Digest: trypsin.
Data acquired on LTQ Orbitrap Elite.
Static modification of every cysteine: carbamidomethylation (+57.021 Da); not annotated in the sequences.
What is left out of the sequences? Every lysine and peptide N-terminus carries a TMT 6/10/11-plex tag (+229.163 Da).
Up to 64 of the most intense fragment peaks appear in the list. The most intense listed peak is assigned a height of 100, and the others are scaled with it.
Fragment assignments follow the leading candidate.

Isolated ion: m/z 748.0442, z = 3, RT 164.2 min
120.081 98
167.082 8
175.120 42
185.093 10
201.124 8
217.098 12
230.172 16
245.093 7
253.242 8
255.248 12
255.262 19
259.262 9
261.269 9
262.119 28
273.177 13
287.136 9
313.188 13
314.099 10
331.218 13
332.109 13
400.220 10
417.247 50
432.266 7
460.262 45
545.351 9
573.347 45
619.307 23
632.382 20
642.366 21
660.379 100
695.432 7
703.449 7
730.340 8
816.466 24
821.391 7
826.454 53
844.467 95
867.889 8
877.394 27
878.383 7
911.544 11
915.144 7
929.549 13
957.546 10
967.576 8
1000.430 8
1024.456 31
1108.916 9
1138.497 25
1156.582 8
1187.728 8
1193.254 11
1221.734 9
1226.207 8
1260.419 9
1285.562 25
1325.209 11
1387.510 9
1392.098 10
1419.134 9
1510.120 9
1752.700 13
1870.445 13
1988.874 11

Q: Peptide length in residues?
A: A total of 17 residues.

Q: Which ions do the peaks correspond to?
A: 175.120 (y1) | 417.247 (y3) | 619.307 (y5) | 877.394 (y7) | 1024.456 (y8) | 1138.497 (y9) | 1285.562 (y10) | 331.218 (b1) | 460.262 (b2) | 573.347 (b3) | 660.379 (b4) | 844.467 (b6) | 957.546 (b7) | 287.136 (y2-17) | 400.220 (y3-17) | 730.340 (y6-18) | 642.366 (b4-18) | 826.454 (b6-18) | 432.266 (a2) | 545.351 (a3) | 632.382 (a4) | 816.466 (a6) | 929.549 (a7) | 167.082 (internal SP-18) | 185.093 (internal SP) | 201.124 (internal LS) | 262.119 (internal FN) | 314.099 (internal ESD-18) | 332.109 (internal ESD) | 120.081 (immonium F) | 230.172 (intact tag)

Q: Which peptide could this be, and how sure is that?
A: TELSPSIFNFEESDLER
Match probability: 0.99

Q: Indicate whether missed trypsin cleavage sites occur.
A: No.

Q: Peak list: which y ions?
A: y1, y3, y5, y7, y8, y9 and y10.

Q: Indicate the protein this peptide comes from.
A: 2-oxoglutarate dehydrogenase, mitochondrial (MGAL_10B090584, A0A8B6CYF0), residues 141 to 157.

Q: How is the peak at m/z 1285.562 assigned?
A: The peak at m/z 1285.562 belongs to y10, i.e. the last 10 residues (FNFEESDLER), charge 1+.